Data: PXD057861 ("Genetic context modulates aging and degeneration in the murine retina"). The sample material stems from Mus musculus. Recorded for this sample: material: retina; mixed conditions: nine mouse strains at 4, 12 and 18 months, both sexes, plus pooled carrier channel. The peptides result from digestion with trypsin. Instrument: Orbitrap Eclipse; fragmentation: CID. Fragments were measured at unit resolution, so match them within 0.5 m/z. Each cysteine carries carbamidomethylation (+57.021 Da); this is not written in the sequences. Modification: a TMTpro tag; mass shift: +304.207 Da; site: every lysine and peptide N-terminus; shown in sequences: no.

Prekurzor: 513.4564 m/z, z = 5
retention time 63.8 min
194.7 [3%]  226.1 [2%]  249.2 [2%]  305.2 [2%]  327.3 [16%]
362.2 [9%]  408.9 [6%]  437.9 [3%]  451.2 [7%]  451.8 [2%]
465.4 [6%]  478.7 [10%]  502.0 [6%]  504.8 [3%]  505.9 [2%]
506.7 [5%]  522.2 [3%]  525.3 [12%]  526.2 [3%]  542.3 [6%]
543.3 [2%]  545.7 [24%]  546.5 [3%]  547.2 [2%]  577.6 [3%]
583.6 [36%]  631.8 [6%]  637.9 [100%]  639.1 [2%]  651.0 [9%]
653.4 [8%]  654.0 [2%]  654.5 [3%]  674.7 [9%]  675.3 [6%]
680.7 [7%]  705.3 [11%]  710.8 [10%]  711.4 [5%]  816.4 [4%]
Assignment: GYQYILECDHHGGDYK
Estimated confidence: 98%
Also possible: none found
Chemical formula: C102[13C]14H169N25[15N]4O34S
Calculated mass: 2562.2459 Da
Backbone bonds with an ion: 7 of 15
Measured neutral mass: 2562.246 Da
Peak identities:
b3++ 327.3
b1 362.2
b2 525.3
b2 isotope 526.2
y11+++ 545.7
y12+++ 583.6
y13+++ 637.9
b14+++ 651.0
b3 653.4
b15+++ 705.3
y3-H2O 711.4
b4 816.4